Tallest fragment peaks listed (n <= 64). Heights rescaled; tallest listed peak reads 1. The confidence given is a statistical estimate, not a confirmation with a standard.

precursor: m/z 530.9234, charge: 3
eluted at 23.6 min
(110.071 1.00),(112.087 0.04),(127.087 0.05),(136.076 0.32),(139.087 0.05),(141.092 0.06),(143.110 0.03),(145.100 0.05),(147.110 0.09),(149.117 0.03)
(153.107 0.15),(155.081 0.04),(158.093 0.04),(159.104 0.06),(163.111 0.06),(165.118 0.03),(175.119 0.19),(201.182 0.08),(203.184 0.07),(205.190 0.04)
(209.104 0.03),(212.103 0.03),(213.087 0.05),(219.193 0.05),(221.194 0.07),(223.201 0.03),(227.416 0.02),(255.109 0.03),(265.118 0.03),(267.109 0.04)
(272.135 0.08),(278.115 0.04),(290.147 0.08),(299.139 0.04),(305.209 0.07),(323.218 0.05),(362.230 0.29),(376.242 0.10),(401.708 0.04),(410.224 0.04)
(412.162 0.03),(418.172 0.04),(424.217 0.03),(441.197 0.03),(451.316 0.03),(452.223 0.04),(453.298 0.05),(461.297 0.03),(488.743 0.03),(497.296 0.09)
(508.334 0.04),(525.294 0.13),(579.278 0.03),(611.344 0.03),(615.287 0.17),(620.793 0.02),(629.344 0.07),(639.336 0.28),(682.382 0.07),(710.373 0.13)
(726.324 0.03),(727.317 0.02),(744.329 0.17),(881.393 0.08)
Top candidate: (+304.21)-GYNAHEYYNR (confidence 99%)
Mods: an iTRAQ 8-plex tag on the N-terminus
Chemical formula: C64[13C]7H99N20[15N]O21
Precursor error: -2.9 ppm
Share of listed intensity explained: 65%
Backbone bonds with an ion: 8 of 9
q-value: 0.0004
Precursor neutral mass: 1589.748 Da
Residues whose order the peaks leave open: Y8-N9
Peaks accounted for:
* 110.07 = immonium H
* 112.09 = immonium R-NH3
* 136.08 = immonium Y
* 158.09 = y1-NH3
* 175.12 = y1
* 209.10 = int(AH)
* 267.11 = int(HE)
* 272.14 = y2-NH3
* 278.12 = int(YN)
* 305.21 = cleaved tag
* 362.23 = b1
* 424.22 = b5++
* 441.20 = y6++
* 452.22 = y3
* 488.74 = b6++
* 497.30 = a2
* 525.29 = b2
* 611.34 = a3
* 615.29 = y4
* 639.34 = b3
* 682.38 = a4
* 710.37 = b4
* 726.32 = y5-H2O
* 744.33 = y5
* 881.39 = y6

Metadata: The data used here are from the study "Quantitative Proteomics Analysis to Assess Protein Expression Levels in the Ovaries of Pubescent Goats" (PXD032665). Organism(s): Capra hircus. The study compares ovarian protein abundance between prepubertal and pubertal goats of an indigenous breed to find proteins linked to puberty onset. Left ovaries from three prepubertal and three pubertal goats were labelled with iTRAQ, pooled and analysed together by LC-MS/MS. Sample details: strain: Anhui white goat; material: ovary; itraq mix: prepubertal and pubertal ovaries. The digesting enzyme was trypsin. The instrument used was Q Exactive HF.